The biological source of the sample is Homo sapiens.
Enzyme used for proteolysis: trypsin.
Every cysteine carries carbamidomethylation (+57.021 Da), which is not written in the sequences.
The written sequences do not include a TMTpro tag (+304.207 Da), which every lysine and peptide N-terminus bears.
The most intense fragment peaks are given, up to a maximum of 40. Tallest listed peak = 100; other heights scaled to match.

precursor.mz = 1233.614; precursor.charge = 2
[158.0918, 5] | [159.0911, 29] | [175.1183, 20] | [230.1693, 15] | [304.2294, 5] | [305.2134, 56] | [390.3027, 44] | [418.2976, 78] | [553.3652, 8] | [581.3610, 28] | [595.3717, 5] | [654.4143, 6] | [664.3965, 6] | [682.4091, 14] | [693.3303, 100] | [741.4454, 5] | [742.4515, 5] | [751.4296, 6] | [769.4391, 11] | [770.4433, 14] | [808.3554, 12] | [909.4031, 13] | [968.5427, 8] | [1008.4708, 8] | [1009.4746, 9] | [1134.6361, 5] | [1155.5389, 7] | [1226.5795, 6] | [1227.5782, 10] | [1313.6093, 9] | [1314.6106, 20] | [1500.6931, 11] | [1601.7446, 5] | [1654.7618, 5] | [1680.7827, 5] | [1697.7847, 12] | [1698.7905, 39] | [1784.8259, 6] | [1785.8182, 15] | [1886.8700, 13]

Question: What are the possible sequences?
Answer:
1. IYTSPTWSAFVTDSSWSAR | 0.99

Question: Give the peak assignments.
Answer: 175.12 y1+, 693.33 y6+, 808.36 y7+, 909.40 y8+, 1008.47 y9+, 1155.54 y10+, 1226.58 y11+, 1313.61 y12+, 1697.78 y15+, 1784.83 y16+, 418.30 b1+, 581.36 b2+, 682.41 b3+, 769.44 b4+, 158.09 y1-NH3+, 664.40 b3-H2O+, 751.43 b4-H2O+, 390.30 a1+, 553.37 a2+, 654.41 a3+, 741.45 a4+, 159.09 W immonium, 305.21 cleaved tag, 1009.47 y9+ iso1

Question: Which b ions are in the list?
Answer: b1, b2, b3 and b4.